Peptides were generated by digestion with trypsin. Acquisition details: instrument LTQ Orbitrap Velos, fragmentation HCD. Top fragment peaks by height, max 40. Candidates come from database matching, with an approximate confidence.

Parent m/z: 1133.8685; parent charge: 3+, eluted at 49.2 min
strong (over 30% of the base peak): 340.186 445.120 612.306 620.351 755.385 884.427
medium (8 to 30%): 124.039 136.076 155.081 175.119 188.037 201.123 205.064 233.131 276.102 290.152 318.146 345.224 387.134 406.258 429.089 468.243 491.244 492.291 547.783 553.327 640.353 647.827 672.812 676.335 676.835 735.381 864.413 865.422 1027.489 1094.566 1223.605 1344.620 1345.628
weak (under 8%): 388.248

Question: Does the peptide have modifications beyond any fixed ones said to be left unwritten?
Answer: Yes, this peptide has an iTRAQ 8-plex tag on the N-terminus and oxidation on M11.

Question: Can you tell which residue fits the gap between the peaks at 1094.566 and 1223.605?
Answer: The spacing comes out at 129.039. That corresponds to glutamate (E), residue mass 129.043.

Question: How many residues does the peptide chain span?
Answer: Its length is 28 residues.

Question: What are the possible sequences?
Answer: [iTRAQ8plex]-TFSDEPLEAGM[Oxidation]IVTDEPGYYEDGAFGIR (very strong)

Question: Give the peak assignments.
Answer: 175.12: y(1), 345.22: y(3), 492.29: y(4), 620.35: y(6), 735.38: y(7), 864.41: y(8), 1027.49: y(9), 1344.62: y(12), 672.81: y(12)^2, 406.26: b(1), 553.33: b(2), 640.35: b(3), 755.39: b(4), 884.43: b(5), 1094.57: b(7), 1223.61: b(8), 155.08: internal-PG, 201.12: internal-VT, 205.06: internal-GM[Oxidation], 276.10: internal-AGM[Oxidation], 318.15: internal-GM[Oxidation]I, 340.19: internal-EPL, 468.24: internal-PLEAG, 136.08: imm(Y), 865.42: y(8) isotope, 1345.63: y(12) isotope

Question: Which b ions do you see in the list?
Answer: b1, b2, b3, b4, b5, b7 and b8.